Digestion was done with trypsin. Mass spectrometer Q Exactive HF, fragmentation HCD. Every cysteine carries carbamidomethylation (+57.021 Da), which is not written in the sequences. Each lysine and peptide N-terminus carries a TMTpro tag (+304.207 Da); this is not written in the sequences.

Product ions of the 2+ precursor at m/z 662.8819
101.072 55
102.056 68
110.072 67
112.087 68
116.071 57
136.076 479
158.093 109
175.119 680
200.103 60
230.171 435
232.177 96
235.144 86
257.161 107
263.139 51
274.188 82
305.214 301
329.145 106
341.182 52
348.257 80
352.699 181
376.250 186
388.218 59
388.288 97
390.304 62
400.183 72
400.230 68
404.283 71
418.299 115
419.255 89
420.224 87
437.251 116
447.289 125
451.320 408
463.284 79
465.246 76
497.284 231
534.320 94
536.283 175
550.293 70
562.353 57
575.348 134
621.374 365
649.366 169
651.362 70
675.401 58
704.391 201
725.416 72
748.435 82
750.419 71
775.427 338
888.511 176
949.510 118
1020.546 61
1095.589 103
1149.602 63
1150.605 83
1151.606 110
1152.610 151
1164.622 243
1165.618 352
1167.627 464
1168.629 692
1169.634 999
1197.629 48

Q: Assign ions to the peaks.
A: 175.119 (y1+), 274.188 (y2+), 437.251 (y3+), 621.374 (y5+), 750.419 (y6+), 949.510 (y8+), 376.250 (b1+), 447.289 (b2+), 575.348 (b3+), 704.391 (b4+), 775.427 (b5+), 888.511 (b6+), 158.093 (y1-NH3+), 257.161 (y2-NH3+), 420.224 (y3-NH3+), 348.257 (a1+), 329.145 (AQE internal), 400.183 (AQEA internal), 101.072 (immonium Q), 102.056 (immonium E), 112.087 (immonium R-NH3), 136.076 (immonium Y), 305.214 (whole tag)

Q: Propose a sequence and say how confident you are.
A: AAQEALYVR, secure, 99%

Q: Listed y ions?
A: y1, y2, y3, y5, y6 and y8.